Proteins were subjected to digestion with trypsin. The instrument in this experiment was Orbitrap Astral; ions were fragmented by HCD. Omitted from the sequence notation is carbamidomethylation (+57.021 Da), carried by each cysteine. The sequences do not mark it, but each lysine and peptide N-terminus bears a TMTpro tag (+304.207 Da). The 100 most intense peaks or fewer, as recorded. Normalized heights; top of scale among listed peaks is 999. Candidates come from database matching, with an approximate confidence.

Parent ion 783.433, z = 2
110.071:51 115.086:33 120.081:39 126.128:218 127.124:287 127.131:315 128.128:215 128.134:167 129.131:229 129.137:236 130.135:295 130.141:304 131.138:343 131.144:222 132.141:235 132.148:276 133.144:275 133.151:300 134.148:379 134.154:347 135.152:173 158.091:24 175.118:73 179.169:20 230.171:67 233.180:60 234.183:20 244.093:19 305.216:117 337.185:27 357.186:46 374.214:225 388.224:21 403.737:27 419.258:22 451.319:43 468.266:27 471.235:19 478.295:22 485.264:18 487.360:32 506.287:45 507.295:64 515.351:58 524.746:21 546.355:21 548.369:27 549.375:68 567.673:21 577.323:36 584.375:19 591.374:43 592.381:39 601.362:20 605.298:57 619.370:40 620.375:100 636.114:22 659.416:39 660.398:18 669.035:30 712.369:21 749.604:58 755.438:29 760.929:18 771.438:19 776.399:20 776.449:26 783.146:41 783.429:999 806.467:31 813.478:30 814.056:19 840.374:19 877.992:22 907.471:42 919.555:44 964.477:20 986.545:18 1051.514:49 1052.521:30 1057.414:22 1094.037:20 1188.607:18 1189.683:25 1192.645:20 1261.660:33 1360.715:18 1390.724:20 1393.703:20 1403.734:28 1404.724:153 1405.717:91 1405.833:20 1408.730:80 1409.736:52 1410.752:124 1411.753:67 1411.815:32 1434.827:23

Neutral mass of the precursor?
Applying (m/z − 1.00728) × 2 yields 1564.851 Da.

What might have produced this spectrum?
PISGFITGDQAR
Certainty: firm
Close rivals: none close

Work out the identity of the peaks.
783.429 (precursor^2), 134.148 (reporter ion), 134.154 (reporter ion), 131.138 (reporter ion), 127.131 (reporter ion), 130.141 (reporter ion), 133.151 (reporter ion), 130.135 (reporter ion), 127.124 (reporter ion), 132.148 (reporter ion), 133.144 (reporter ion), 129.137 (reporter ion), 132.141 (reporter ion), 129.131 (reporter ion), 374.214 (y_3), 131.144 (reporter ion), 126.128 (reporter ion), 128.128 (reporter ion), 135.152 (reporter ion), 128.134 (reporter ion), 305.216 (cleaved tag), 175.118 (y_1), 515.351 (b_2), 1051.514 (y_10), 357.186 (y_3-NH3), 919.555 (b_6), 907.471 (y_8), 659.416 (b_4), 120.081 (imm F), 487.360 (a_2), 806.467 (b_5), 1052.521 (y_10 iso1), 158.091 (y_1-NH3), 964.477 (y_9), 1192.645 (b_9), 584.375 (b_3-H2O), 471.235 (y_4-H2O)

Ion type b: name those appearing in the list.
b2, b4, b5, b6 and b9.

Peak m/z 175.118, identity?
For m/z 175.118, the assignment is y_1: the last residue (R), charge 1+.

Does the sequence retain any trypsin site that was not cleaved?
Zero missed sites.

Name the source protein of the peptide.
Intersectin-1 (ITSN1, Q15811), residues 34 to 45.